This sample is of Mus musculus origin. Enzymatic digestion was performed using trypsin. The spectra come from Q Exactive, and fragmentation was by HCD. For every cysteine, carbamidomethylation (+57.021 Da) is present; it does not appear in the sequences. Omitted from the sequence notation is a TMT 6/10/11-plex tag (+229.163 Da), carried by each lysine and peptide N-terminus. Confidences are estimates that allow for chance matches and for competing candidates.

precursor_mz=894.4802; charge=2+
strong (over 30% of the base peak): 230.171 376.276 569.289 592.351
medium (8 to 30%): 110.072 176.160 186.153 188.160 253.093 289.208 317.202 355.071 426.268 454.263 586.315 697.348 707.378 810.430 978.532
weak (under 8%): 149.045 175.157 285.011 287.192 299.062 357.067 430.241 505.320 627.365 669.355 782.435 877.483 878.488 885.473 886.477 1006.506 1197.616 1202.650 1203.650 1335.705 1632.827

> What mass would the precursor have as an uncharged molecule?
Applying (m/z − 1.00728) × 2 yields 1786.946 Da.

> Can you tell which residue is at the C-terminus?
Lysine, i.e. K.

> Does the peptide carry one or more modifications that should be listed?
The answer is no.

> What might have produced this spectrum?
SHDQLTGLDSEK (confidence 0.99)

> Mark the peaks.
[(110.072, "H immonium"), (230.171, "intact tag"), (253.093, "int HD"), (289.208, "a1"), (317.202, "b1"), (376.276, "y1"), (426.268, "a2"), (430.241, "y6-H2O^2"), (454.263, "b2"), (505.320, "y2"), (569.289, "b3"), (592.351, "y3"), (669.355, "a4"), (697.348, "b4"), (707.378, "y4"), (782.435, "a5"), (810.430, "b5"), (877.483, "y6"), (885.473, "precursor-H2O^2"), (978.532, "y7"), (1202.650, "y9-NH3")]

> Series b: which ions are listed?
b1, b2, b3, b4 and b5.

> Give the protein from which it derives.
Kinesin-like protein KIF1C (Kif1c, O35071), residues 229 to 240.

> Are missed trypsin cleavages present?
Zero.

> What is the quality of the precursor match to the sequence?
The m/z should be 894.4806 in theory, so the error is -0.5 ppm.